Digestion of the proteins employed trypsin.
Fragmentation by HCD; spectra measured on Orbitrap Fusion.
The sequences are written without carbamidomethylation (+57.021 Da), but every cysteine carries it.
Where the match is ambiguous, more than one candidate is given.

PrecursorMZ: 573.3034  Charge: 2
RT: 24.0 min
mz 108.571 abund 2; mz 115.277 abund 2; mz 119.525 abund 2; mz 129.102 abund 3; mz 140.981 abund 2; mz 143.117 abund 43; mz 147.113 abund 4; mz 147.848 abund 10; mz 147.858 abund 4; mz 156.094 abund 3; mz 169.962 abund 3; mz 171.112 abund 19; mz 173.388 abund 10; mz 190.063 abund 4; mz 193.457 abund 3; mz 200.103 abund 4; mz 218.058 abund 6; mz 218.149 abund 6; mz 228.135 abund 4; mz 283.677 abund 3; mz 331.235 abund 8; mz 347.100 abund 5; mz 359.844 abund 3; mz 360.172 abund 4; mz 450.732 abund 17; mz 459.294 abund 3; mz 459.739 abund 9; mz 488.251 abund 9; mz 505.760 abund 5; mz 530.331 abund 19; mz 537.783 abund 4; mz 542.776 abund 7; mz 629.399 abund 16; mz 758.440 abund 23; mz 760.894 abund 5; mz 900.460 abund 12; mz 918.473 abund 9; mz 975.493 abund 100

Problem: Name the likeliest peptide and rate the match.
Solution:
1. AVGCEVAQIAK [0.99]

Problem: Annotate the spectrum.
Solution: 129.102: y1-H2O; 143.117: a2; 147.113: y1; 171.112: b2; 190.063: int GC-CO; 200.103: int AQ; 218.058: int GC; 218.149: y2; 228.135: b3; 331.235: y3; 347.100: int GCE; 450.732: y8-H2O++; 459.294: y4; 459.739: y8++; 488.251: y9++; 530.331: y5; 537.783: y10++; 629.399: y6; 758.440: y7; 900.460: y8-H2O; 918.473: y8; 975.493: y9

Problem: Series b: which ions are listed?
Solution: b2 and b3.